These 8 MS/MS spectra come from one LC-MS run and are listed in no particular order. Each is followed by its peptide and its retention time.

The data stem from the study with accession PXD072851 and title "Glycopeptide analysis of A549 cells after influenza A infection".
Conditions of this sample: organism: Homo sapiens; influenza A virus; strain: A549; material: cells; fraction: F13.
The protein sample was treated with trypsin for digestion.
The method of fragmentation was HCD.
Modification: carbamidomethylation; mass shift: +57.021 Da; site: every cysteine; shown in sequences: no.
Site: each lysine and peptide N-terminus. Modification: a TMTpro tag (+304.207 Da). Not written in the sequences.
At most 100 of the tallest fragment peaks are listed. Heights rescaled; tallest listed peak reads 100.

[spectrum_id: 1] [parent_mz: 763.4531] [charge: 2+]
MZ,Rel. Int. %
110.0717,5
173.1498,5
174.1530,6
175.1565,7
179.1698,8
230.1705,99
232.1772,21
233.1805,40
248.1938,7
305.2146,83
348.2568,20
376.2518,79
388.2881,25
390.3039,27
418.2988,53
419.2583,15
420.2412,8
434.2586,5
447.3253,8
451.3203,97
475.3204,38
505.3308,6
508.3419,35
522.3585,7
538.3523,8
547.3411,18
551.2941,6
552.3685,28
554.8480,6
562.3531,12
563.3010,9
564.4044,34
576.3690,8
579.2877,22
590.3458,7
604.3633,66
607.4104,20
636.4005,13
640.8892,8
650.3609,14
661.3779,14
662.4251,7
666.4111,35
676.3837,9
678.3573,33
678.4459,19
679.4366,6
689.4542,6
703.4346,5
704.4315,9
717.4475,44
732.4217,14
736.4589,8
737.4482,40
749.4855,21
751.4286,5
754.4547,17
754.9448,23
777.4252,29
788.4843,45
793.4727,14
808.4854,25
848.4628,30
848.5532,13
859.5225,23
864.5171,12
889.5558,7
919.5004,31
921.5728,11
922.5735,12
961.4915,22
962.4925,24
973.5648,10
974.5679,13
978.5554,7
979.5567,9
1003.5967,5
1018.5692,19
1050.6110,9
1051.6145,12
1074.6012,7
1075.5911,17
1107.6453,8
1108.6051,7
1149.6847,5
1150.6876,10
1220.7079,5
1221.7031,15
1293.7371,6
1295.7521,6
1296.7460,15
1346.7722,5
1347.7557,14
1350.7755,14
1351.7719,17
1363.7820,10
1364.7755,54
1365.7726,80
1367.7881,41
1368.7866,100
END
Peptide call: NCVVAAVGK - 0.99
Fragment ions:
- y1+, 451.3203
- intact tag, 305.2146
- y2+, 508.3419
- b3+, 678.3573
- b6+, 919.5004
- b5+, 848.4628
- b4+, 777.4252
- p-NH3++, 754.9448
- b2+, 579.2877
- y5+, 749.4855
- y3+, 607.4104
- y4+, 678.4459
- b7+, 1018.5692
- p-H2O++, 754.4547
- b8+, 1075.5911
- b1+, 419.2583
- a3+, 650.3609
- y6+, 848.5532
- y8+, 1107.6453
- a2+, 551.2941
Apparently also in the isolation window: AVELAANTK (2+, m/z 762.97): b2+ 475.3204, y2+ 552.3685, b3+ 604.3633, y3+ 666.4111, b4+ 717.4475, y4+ 737.4482, b5+ 788.4843, y5+ 808.4854, b6+ 859.5225, y6+ 921.5728, b7+ 973.5648, y7+ 1050.6110, y8+ 1149.6847
Elution time: 52.0 minutes

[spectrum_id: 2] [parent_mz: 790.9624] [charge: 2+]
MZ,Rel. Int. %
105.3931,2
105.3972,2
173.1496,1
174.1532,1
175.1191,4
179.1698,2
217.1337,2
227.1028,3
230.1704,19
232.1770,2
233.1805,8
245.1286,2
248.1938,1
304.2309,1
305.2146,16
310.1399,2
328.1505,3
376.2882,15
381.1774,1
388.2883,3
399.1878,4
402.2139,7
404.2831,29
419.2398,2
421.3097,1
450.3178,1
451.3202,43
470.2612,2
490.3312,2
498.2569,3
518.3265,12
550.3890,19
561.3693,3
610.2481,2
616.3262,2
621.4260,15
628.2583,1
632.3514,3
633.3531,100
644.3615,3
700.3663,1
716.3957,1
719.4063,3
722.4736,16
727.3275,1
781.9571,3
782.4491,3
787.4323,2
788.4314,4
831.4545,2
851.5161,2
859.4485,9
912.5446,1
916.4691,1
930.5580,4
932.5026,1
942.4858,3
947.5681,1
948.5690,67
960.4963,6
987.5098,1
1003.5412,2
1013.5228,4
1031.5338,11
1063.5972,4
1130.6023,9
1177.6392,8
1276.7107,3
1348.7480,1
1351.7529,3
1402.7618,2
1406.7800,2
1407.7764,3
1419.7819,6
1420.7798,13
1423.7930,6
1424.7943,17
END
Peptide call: VNDPETAVK - 0.99
Fragment ions:
- b3+, 633.3531
- y6+, 948.5690
- y1+, 451.3202
- b1+, 404.2831
- y2+, 550.3890
- intact tag, 305.2146
- y4+, 722.4736
- a1+, 376.2882
- y3+, 621.4260
- b2+, 518.3265
- b7+, 1031.5338
- b8+, 1130.6023
- b5+, 859.4485
- y8+, 1177.6392
- b6+, 960.4963
- PETA internal, 399.1878
- y7+, 1063.5972
- y6-H2O+, 930.5580
- b7-H2O+, 1013.5228
- p-NH3++, 782.4491
- b6-H2O+, 942.4858
- PETAV internal, 498.2569
- PET internal, 328.1505
- PE internal, 227.1028
- p-H2O++, 781.9571
- b3-NH3+, 616.3262
- y5+, 851.5161
- a5+, 831.4545
- a2+, 490.3312
- PET-H2O internal, 310.1399
- a7+, 1003.5412
- a6+, 932.5026
Elution time: 41.8 minutes

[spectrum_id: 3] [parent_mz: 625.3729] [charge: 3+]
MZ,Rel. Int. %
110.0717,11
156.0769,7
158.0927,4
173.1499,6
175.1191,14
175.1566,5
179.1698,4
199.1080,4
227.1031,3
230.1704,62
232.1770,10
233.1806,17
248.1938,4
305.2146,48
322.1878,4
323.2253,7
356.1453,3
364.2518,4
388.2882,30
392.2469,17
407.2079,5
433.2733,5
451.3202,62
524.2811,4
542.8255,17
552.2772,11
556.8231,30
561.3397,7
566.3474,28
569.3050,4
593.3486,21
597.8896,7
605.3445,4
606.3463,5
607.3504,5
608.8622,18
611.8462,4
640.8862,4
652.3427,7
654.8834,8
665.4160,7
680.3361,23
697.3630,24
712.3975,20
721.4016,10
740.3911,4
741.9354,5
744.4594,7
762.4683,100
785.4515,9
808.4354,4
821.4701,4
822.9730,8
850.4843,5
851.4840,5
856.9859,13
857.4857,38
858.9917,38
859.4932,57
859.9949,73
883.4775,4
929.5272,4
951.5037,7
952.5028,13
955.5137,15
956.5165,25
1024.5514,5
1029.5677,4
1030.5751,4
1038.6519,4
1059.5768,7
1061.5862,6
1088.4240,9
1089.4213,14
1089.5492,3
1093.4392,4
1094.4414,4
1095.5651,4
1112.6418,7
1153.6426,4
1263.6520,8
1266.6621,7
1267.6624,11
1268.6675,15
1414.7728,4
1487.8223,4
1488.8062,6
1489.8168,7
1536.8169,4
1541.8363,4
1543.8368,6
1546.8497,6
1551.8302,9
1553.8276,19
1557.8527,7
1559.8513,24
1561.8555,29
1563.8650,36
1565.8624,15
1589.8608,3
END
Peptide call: SCQKPVDK - 0.99
Fragment ions:
- y4+, 762.4683
- y1+, 451.3202
- intact tag, 305.2146
- b4++, 556.8231
- y2+, 566.3474
- b3+, 680.3361
- b7++, 712.3975
- b1+, 392.2469
- b2+, 552.2772
- CQK internal, 721.4016
- b6++, 654.8834
- a3+, 652.3427
- y3+, 665.4160
- b4+, 1112.6418
- y4-H2O+, 744.4594
- y5++, 597.8896
- y7++, 741.9354
- a1+, 364.2518
- b5++, 605.3445
- a2+, 524.2811
Elution time: 25.8 minutes

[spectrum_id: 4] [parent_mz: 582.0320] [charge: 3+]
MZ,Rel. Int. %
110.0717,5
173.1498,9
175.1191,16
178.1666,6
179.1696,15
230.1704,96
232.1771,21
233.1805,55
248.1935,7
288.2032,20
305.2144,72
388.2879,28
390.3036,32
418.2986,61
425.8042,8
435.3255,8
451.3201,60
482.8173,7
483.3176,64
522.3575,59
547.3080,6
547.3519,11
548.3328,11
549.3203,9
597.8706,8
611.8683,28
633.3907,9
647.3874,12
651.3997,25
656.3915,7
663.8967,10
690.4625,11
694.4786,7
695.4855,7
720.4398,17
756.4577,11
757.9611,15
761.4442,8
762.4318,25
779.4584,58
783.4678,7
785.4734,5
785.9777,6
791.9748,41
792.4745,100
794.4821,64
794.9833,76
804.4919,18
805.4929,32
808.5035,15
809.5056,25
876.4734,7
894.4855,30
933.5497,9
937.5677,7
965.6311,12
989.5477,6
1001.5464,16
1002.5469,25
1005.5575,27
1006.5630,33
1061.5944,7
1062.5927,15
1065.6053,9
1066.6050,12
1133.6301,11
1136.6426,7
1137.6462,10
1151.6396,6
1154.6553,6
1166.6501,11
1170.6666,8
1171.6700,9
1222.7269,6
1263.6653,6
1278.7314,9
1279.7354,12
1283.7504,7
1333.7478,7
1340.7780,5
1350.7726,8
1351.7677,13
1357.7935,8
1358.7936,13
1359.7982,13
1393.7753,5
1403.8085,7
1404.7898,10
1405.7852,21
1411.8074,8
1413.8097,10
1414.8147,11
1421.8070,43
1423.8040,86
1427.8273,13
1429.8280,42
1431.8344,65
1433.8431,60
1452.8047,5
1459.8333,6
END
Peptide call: LKDQEAK - 0.99
Fragment ions:
- intact tag, 305.2144
- b3++, 483.3176
- b1+, 418.2986
- y1+, 451.3201
- y2+, 522.3575
- y4+, 779.4584
- a1+, 390.3036
- y5+, 894.4855
- b5++, 611.8683
- y3+, 651.3997
- y4-NH3+, 762.4318
- b3+, 965.6311
- b6++, 647.3874
- b4++, 547.3519
- y6++, 663.8967
- y3-H2O+, 633.3907
- y4-H2O+, 761.4442
- b2++, 425.8042
- y5-H2O+, 876.4734
- b5+, 1222.7269
Elution time: 30.5 minutes

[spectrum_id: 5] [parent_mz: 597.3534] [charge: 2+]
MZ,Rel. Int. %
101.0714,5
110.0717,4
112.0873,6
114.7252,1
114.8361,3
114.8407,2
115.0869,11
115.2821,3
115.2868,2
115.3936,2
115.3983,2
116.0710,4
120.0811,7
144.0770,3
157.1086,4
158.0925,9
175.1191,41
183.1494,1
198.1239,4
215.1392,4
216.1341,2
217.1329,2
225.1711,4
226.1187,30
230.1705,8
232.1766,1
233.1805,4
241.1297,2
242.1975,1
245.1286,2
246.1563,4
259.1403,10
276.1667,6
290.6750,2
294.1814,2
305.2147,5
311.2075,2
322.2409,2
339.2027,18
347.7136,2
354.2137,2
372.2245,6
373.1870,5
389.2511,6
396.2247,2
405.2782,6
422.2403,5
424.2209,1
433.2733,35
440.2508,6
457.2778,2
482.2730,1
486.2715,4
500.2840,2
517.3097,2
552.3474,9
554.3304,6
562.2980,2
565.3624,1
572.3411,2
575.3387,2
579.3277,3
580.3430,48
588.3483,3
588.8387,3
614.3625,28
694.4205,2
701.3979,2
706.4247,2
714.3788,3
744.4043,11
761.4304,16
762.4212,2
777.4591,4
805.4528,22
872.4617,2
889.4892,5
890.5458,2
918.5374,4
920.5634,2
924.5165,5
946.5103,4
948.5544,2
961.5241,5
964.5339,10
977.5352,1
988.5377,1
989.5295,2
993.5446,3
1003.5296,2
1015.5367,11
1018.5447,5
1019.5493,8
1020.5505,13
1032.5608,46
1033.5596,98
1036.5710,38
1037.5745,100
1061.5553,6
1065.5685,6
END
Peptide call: QFPQLTR - 0.99
Fragment ions:
- b2+, 580.3430
- y1+, 175.1191
- b1+, 433.2733
- y5+, 614.3625
- b4+, 805.4528
- PQL internal, 339.2027
- y6+, 761.4304
- y6-NH3+, 744.4043
- y2-NH3+, 259.1403
- a2+, 552.3474
- y1-NH3+, 158.0925
- imm F, 120.0811
- y3-NH3+, 372.2245
- y2+, 276.1667
- imm R-NH3, 112.0873
- y3+, 389.2511
- PQLT internal, 440.2508
- a1+, 405.2782
- FPQ internal, 373.1870
- imm Q, 101.0714
- intact tag, 305.2147
- FPQL internal, 486.2715
- a4+, 777.4591
- b5+, 918.5374
- y1-H2O+, 157.1086
- p-H2O++, 588.3483
- p-NH3++, 588.8387
- y4+, 517.3097
- a5+, 890.5458
- y4-NH3+, 500.2840
Elution time: 52.9 minutes

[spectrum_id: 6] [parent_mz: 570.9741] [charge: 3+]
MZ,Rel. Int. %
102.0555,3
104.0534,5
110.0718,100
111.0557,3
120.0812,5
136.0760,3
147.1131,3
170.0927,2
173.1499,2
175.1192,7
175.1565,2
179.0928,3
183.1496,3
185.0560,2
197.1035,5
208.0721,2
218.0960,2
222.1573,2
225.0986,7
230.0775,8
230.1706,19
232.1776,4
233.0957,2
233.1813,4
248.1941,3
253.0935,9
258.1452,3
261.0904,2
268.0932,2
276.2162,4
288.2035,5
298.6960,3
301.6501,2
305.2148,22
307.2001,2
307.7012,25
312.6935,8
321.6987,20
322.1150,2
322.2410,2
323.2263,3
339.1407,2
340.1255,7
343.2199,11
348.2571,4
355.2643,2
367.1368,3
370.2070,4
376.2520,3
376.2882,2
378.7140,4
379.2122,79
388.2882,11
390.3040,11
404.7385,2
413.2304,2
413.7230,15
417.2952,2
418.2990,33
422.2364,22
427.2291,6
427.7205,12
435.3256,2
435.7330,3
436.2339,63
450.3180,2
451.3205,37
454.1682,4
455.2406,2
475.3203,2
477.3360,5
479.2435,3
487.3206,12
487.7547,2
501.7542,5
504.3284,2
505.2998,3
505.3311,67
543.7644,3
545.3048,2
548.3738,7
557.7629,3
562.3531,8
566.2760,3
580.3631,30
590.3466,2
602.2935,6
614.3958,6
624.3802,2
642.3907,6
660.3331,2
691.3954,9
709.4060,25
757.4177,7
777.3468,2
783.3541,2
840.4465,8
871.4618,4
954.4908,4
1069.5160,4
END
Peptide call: LSHDNMEEK - 0.99
Fragment ions:
- imm H, 110.0718
- b4++, 379.2122
- b2+, 505.3311
- b5++, 436.2339
- y1+, 451.3205
- b1+, 418.2990
- y2+, 580.3631
- y3+, 709.4060
- intact tag, 305.2148
- b3++, 321.6987
- b2-H2O+, 487.3206
- b5-NH3++, 427.7205
- a1+, 390.3040
- HD internal, 253.0935
- y3-H2O+, 691.3954
- y4+, 840.4465
- b3-H2O++, 312.6935
- y2-H2O+, 562.3531
- DN internal, 230.0775
- b4+, 757.4177
- SHD internal, 340.1255
- SH internal, 225.0986
- b5-H2O++, 427.2291
- b3+, 642.3907
- a3+, 614.3958
- b6++, 501.7542
- a2+, 477.3360
- SH-CO internal, 197.1035
- imm M, 104.0534
- y5+, 954.4908
- b5+, 871.4618
- y6+, 1069.5160
- b4-H2O++, 370.2070
- SHDN internal, 454.1682
- HDN internal, 367.1368
- b7++, 566.2760
- imm E, 102.0555
- b7-NH3++, 557.7629
- SHD-H2O internal, 322.1150
- b3-H2O+, 624.3802
- ME-CO internal, 233.0957
- ME internal, 261.0904
Elution time: 28.5 minutes

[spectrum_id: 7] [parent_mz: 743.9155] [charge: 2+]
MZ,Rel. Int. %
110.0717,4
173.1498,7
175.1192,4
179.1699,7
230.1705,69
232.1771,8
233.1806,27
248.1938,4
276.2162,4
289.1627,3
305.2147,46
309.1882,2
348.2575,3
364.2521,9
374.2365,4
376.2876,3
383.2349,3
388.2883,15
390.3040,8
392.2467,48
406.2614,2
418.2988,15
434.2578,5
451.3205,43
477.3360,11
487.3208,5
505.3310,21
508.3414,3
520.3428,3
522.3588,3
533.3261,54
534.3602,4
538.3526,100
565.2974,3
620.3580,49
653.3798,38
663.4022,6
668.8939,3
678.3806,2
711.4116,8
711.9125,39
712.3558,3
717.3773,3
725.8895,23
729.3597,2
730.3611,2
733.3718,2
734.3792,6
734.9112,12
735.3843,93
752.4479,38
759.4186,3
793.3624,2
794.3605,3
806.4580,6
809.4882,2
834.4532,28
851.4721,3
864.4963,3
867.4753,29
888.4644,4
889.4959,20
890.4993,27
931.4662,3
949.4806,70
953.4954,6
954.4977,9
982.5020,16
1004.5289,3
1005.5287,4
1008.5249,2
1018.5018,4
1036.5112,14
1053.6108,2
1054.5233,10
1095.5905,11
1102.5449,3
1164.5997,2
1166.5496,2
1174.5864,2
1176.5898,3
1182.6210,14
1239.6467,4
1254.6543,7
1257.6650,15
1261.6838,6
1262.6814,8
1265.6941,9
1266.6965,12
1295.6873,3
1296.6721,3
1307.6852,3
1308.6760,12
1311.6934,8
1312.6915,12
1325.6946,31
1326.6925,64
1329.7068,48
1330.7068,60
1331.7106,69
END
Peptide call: SIDDVDSK - 0.99
Fragment ions:
- y2+, 538.3526
- b4+, 735.3843
- b6+, 949.4806
- b3+, 620.3580
- b1+, 392.2467
- intact tag, 305.2147
- y1+, 451.3205
- y3+, 653.3798
- y4+, 752.4479
- y5+, 867.4753
- b5+, 834.4532
- b2+, 505.3310
- y6+, 982.5020
- b7+, 1036.5112
- p-H2O++, 734.9112
- y7+, 1095.5905
- a2+, 477.3360
- a1+, 364.2521
- a5+, 806.4580
- b2-H2O+, 487.3208
- b7-H2O+, 1018.5018
- b4-H2O+, 717.3773
- b6-H2O+, 931.4662
- y2-H2O+, 520.3428
Elution time: 41.9 minutes

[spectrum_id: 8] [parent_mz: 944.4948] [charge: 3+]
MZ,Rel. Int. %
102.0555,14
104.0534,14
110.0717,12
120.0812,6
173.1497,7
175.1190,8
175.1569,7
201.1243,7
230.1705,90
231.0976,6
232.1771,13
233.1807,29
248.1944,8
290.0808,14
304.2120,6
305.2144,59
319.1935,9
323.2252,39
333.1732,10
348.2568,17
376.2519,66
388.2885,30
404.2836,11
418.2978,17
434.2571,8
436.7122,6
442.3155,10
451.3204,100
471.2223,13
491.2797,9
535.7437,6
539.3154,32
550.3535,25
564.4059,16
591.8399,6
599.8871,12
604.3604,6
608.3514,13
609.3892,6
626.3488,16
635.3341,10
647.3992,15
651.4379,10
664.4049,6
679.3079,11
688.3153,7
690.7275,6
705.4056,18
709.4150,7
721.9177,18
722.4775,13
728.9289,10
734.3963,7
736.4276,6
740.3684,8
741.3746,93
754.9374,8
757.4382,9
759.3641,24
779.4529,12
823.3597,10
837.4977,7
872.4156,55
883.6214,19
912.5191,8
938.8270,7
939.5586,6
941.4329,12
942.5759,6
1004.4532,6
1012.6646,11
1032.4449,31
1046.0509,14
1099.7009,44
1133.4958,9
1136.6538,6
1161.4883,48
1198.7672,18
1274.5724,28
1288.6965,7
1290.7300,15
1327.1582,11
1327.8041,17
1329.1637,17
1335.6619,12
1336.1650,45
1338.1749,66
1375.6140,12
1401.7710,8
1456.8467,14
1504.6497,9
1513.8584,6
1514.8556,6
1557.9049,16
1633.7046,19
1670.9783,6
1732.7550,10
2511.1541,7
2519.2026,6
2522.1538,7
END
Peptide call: AYSDMCELTEEVSEKK - 0.99
Fragment ions:
- y1+, 451.3204
- b4+, 741.3746
- b1+, 376.2519
- intact tag, 305.2144
- b5+, 872.4156
- b7+, 1161.4883
- y4+, 1099.7009
- b2+, 539.3154
- b6+, 1032.4449
- b8+, 1274.5724
- y4++, 550.3535
- y2+, 883.6214
- b11+, 1633.7046
- y5+, 1198.7672
- a1+, 348.2568
- y6+, 1327.8041
- y8+, 1557.9049
- b3+, 626.3488
- y7+, 1456.8467
- imm M, 104.0534
- imm E, 102.0555
- CE internal, 290.0808
- y12++, 1046.0509
- y5++, 599.8871
- b9+, 1375.6140
- y8++, 779.4529
- y3+, 1012.6646
- y2++, 442.3155
- y7++, 728.9289
- a7+, 1133.4958
- b10+, 1504.6497
- TE internal, 231.0976
- y6++, 664.4049
- y9+, 1670.9783
- a6+, 1004.4532
Elution time: 94.1 minutes